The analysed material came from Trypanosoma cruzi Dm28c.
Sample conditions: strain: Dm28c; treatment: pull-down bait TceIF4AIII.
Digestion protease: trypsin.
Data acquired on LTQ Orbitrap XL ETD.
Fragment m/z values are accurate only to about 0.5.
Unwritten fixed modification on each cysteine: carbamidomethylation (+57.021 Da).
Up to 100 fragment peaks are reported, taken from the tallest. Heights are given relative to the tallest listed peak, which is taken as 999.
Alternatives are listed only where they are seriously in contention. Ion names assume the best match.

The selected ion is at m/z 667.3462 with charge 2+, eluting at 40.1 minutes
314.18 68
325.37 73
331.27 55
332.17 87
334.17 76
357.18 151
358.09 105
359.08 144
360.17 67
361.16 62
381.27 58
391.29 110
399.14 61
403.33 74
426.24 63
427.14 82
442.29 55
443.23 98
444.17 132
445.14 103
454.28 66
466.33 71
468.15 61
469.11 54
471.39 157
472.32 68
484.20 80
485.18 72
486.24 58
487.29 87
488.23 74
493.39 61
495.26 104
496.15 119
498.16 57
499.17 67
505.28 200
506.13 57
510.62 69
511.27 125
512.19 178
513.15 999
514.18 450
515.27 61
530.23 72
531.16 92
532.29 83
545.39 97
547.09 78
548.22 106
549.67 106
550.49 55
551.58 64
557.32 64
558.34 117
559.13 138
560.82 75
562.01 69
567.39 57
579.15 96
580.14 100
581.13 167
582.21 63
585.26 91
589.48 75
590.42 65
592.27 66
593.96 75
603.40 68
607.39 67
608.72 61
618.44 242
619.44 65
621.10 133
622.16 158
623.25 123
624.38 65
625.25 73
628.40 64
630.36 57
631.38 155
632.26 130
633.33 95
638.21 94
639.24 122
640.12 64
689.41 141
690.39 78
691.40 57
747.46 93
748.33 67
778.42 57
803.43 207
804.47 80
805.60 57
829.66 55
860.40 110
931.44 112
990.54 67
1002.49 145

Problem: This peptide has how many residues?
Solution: Number of residues: 12.

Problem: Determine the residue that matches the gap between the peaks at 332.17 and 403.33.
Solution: Gap of 71.16 observed, consistent with residue mass 71.04 for alanine (A).

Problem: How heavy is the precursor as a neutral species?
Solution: 1332.678 Da, found by subtracting 1.00728 from the m/z and multiplying the difference by 2.

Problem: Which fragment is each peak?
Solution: 391.29 (y(3)); 505.28 (y(4)); 618.44 (y(5)); 689.41 (y(6)); 803.43 (y(7)); 931.44 (y(8)); 1002.49 (y(9)); 558.34 (y(10)^2); 332.17 (b(3)); 403.33 (b(4)); 487.29 (y(4)-18); 314.18 (b(3)-18); 628.40 (b(6)-17); 506.13 (y(4) isotope); 619.44 (y(5) isotope); 690.39 (y(6) isotope); 804.47 (y(7) isotope)

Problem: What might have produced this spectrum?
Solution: AFLAQNAINTDR - almost certain

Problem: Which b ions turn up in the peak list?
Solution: b3 and b4.

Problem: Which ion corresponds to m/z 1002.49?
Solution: What appears at m/z 1002.49 is y(9), namely the last 9 residues (AQNAINTDR), charge 1+.

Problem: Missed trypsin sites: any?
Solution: It has none.

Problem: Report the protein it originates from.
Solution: Uncharacterized protein (TCDM_06825, V5BFQ6), residues 285 to 296.